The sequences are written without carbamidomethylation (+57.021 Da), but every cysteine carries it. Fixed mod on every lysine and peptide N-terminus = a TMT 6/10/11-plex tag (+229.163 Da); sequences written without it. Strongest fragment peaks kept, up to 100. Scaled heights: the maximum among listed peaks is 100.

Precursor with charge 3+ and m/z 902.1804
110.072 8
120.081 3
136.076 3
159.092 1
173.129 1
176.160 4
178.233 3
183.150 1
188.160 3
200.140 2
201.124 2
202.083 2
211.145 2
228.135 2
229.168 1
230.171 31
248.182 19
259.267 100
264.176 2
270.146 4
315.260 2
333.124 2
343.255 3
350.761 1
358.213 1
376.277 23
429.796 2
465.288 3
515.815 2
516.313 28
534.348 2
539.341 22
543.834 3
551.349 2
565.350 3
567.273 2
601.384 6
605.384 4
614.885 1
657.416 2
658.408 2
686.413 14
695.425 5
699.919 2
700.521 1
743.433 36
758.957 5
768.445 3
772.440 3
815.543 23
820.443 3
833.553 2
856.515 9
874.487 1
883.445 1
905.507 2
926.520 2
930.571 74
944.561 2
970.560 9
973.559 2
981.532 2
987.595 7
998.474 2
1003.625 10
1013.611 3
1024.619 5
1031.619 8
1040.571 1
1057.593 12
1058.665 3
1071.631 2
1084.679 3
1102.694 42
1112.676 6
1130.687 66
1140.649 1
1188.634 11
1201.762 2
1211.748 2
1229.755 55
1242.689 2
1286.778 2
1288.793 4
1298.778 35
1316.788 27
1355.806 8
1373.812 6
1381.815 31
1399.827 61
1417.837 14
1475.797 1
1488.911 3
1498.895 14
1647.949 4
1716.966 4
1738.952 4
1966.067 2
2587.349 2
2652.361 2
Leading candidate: LKDDTVVSTVMSNLGFYK (confidence 99%)
Mods: only the fixed ones; Molecular formula: C114[13C]12H205N24[15N]3O35S; Calculated mass: 2703.5126 Da; From protein: Phosphoglucosamine mutase (glmM, O34824); Residues whose order the peaks leave open: none
Identified fragments: 376.28: y1+; 539.34: y2+; 686.41: y3+; 743.43: y4+; 856.52: y5+; 970.56: y6+; 1057.59: y7+; 1188.63: y8+; 1475.80: y11+; 343.26: b1+; 700.52: b2+; 350.76: b2++; 815.54: b3+; 930.57: b4+; 1031.62: b5+; 516.31: b5++; 1130.69: b6+; 1229.76: b7+; 1316.79: b8+; 1417.84: b9+; 758.96: b10++; 1647.95: b11+; 1040.57: y7-NH3+; 1013.61: b5-H2O+; 1112.68: b6-H2O+; 1211.75: b7-H2O+; 1298.78: b8-H2O+; 1399.83: b9-H2O+; 1498.90: b10-H2O+; 1716.97: b12-H2O+; 315.26: a1+; 1003.63: a5+; 1102.69: a6+; 1201.76: a7+; 1288.79: a8+; 173.13: int TV-CO; 200.14: int NL-CO; 201.12: int TV; 202.08: int SN; 228.14: int NL; 333.12: int MSN; 120.08: F immonium; 136.08: Y immonium; 230.17: whole tag

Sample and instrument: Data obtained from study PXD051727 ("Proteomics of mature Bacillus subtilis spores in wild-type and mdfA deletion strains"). The biological source of the sample is Bacillus subtilis PY79. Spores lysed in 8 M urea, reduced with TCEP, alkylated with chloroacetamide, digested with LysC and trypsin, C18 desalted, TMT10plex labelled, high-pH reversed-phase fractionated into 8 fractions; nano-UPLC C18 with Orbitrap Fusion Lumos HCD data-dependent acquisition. The sample: strain: PY79; material: mature spores; extract: high pH reversed-phase peptide fraction; fraction: 8. The proteins had been digested by trypsin.